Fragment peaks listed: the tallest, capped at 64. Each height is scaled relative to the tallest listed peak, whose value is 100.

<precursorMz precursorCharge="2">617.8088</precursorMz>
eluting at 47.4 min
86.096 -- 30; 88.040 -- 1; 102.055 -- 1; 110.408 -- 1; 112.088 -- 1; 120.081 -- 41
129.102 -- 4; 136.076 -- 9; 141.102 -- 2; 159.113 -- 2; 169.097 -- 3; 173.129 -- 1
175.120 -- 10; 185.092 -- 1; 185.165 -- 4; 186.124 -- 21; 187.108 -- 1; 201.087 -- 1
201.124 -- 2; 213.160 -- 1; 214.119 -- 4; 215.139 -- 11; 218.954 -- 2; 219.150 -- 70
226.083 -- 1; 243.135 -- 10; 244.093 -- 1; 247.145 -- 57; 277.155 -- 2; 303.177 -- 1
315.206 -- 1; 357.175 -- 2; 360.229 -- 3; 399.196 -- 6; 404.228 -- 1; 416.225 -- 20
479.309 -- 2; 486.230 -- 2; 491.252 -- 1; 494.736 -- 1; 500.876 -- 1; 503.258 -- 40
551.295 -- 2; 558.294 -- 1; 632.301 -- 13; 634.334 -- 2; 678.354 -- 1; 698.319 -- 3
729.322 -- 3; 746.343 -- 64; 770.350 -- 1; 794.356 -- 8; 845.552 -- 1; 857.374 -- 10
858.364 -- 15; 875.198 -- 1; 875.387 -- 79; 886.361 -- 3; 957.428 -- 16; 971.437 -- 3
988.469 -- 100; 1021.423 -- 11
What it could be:
#1 FVIENESPSGR	0.99
PTMs: none
Elemental formula: C53H83N15O19
Calculated monoisotopic mass: 1233.5990 Da
Explained intensity: 84%
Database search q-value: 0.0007
Source protein: EH domain-binding protein 1 (EHBP1, Q8NDI1)
Observed mass: 1233.603 Da
Peak annotations: 175.120 (y1); 416.225 (y4); 503.258 (y5); 632.301 (y6); 746.343 (y7); 875.387 (y8); 988.469 (y9); 494.736 (y9++); 247.145 (b2); 360.229 (b3); 399.196 (y4-NH3); 486.230 (y5-NH3); 729.322 (y7-NH3); 857.374 (y8-H2O); 858.364 (y8-NH3); 971.437 (y9-NH3); 219.150 (a2); 185.092 (int SP); 185.165 (int VI-CO); 213.160 (int VI); 215.139 (int IE-CO); 226.083 (int EN-H2O); 243.135 (int IE); 244.093 (int EN); 357.175 (int IEN); 86.096 (imm. L/I); 102.055 (imm. E); 112.088 (imm. R-NH3); 120.081 (imm. F)

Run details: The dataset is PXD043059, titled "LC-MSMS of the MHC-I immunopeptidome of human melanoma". Species of origin: Homo sapiens. Sample details: extract: MHC class I immunoprecipitated peptides. A protease was not used on the sample before the peptides were measured. Acquisition was done on orbitrap.